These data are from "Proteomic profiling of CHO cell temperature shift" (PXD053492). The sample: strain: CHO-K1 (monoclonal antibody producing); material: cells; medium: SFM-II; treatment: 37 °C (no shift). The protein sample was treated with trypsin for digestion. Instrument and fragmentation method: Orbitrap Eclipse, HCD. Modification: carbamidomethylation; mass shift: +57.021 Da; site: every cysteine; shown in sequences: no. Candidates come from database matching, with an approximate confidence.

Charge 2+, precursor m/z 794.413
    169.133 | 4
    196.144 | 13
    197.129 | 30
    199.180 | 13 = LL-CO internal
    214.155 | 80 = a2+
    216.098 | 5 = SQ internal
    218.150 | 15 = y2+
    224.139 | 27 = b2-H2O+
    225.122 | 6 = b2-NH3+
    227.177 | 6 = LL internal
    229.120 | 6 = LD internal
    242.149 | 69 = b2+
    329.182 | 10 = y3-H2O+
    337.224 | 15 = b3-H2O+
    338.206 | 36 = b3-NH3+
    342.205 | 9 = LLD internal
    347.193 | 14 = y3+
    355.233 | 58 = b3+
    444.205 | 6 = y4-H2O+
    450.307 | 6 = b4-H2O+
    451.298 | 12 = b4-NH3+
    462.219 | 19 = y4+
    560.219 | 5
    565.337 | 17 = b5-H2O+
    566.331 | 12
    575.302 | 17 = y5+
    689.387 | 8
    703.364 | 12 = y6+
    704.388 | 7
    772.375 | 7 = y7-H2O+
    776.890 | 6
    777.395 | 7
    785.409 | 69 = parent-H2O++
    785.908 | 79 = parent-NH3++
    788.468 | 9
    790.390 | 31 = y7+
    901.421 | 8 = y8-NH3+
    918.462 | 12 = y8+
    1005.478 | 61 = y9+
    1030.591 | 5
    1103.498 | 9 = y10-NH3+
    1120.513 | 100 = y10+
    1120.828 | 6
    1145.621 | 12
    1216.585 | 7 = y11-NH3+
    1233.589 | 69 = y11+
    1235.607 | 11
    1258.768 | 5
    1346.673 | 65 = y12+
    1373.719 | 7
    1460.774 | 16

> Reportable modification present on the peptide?
No modifications to list.

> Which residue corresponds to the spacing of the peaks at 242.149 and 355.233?
Subtraction gives 113.084, which matches the residue mass of leucine or isoleucine (L/I) (113.084).

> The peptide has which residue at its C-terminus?
K, that is, lysine.

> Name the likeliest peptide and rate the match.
{"QLLLDSQSQLDEAK": 0.99}

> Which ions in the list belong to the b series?
b2 and b3.